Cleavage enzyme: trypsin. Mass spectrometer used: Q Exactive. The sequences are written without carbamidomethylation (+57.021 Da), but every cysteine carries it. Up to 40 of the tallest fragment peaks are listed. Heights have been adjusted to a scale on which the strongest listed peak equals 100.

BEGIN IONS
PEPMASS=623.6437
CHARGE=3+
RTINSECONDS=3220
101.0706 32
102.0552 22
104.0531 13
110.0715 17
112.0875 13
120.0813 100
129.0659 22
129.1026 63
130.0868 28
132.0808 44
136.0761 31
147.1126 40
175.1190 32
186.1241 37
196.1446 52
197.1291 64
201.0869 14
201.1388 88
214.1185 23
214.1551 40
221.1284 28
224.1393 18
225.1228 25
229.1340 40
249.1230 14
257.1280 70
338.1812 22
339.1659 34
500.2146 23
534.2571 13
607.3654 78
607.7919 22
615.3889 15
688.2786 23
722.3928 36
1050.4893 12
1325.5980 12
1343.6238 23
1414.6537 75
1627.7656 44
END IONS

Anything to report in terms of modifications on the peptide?
Modifications to report: none.

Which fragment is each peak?
175.1190 is y1 +R, 338.1812 is y2 +Y, 607.3654 is y4 +IR, 722.3928 is y5 +D, 534.2571 is y8^2 +TED, 607.7919 is y9^2 +F, 1343.6238 is y10 +E, 1414.6537 is y11 +A, 1627.7656 is y13 +NV, 1050.4893 is y8-NH3, 1325.5980 is y10-H2O, 224.1393 is b2-H2O, 225.1228 is b2-NH3, 339.1659 is b3-NH3, 101.0706 is a1, 214.1551 is a2, 186.1241 is int NV-CO, 201.0869 is int AE, 214.1185 is int NV, 221.1284 is int FT-CO, 249.1230 is int FT, 102.0552 is immonium E, 112.0875 is immonium R-NH3, 120.0813 is immonium F, 136.0761 is immonium Y

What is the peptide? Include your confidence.
QLNVAEFTEDDIRYR
Probability correct: 99%
Competing matches: none in contention

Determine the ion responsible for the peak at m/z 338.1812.
The signal at m/z 338.1812 corresponds to y2, namely the last 2 residues (YR), charge 1+.

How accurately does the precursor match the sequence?
Error in ppm: +1.5 (calculated m/z 623.6428).

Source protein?
Formate acetyltransferase (pflB, A0AAE6IX37, Treponema phagedenis), residues 198 to 212.

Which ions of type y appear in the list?
y1, y2, y4, y5, y8, y9, y10, y11 and y13.